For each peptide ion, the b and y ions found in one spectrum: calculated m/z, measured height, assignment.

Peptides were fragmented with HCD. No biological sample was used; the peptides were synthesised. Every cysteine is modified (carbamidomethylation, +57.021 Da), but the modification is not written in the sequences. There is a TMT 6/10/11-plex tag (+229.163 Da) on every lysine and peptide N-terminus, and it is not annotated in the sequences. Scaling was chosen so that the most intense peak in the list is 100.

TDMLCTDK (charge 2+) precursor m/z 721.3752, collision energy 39
331.218(19) = b1, 376.276(100) = y1, 446.245(92) = b2, 491.303(12) = y2, 577.285(35) = b3, 592.350(15) = y3, 690.369(23) = b4, 752.381(21) = y4, 850.400(10) = b5, 865.465(8) = y5,
951.448(4) = b6, 996.506(15) = y6, 1066.475(21) = b7, 1111.532(7) = y7

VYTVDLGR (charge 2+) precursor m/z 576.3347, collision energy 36
175.119(26) = y1, 232.140(4) = y2, 329.239(24) = b1, 345.224(100) = y3, 460.251(3) = y4, 492.302(12) = b2, 559.320(3) = y5, 593.350(18) = b3, 660.367(5) = y6, 692.418(9) = b4,
807.445(76) = b5, 823.431(21) = y7, 920.529(5) = b6, 977.551(7) = b7

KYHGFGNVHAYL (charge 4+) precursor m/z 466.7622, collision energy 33
132.102(8) = y1, 294.218(5) = b1 2+, 295.165(14) = y2, 296.522(19) = b3 3+, 315.529(14) = b4 3+, 364.552(2) = b5 3+, 375.749(18) = b2 2+, 383.559(6) = b6 3+, 421.573(50) = b7 3+, 444.279(25) = b3 2+,
454.596(21) = b8 3+, 472.790(30) = b4 2+, 500.282(18) = b9 3+, 503.261(3) = y4, 523.961(8) = b10 3+, 546.324(5) = b5 2+, 574.834(7) = b6 2+, 602.330(1) = y5, 631.856(100) = b7 2+, 681.390(59) = b8 2+,
773.394(4) = y7